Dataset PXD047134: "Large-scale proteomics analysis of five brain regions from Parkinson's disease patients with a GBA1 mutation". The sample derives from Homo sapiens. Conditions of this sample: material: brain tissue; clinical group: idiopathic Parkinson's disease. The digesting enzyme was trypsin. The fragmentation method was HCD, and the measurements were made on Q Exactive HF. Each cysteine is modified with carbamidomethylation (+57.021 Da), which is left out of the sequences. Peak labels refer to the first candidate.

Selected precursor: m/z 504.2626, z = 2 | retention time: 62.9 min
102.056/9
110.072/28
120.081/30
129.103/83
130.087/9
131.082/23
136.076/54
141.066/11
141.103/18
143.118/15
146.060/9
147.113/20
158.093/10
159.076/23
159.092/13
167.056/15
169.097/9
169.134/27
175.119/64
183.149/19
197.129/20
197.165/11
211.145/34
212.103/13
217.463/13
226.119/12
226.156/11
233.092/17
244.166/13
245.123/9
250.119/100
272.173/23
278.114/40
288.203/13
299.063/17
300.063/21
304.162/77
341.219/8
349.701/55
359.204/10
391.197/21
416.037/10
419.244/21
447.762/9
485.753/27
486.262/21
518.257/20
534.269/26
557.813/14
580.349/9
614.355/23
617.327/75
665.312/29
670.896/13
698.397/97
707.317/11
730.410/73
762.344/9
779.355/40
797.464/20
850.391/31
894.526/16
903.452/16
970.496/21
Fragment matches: 175.12 = y1+ +R, 304.16 = y2+ +E, 518.26 = y4+ +VD, 617.33 = y5+ +V, 730.41 = y6+ +I, 278.11 = b2+ +NY, 391.20 = b3+ +I, 158.09 = y1-NH3+, 250.12 = a2+, 102.06 = immonium E, 136.08 = immonium Y
Possible peptides:
1. NYIVVDER	high, 99%
Modifications: none | Formula: C44H70N12O15 | Matched intensity: 33% | Bond coverage: 5 of 7 | Protein match: Unconventional myosin-XVIIIa (MYO18A, Q92614) | Position in protein: 1139-1146 | Protein's organism: Homo sapiens | Precursor neutral mass: 1006.511 Da | Order not shown by the fragments: N1-Y2, V5-D6
Apparently also in the isolation window: ASANMDLMR, 2+, precursor 504.73. Ions: 159.08 = b2+, 419.24 = y3+, 534.27 = y4+, 665.31 = y5+, 779.36 = y6+, 850.39 = y7+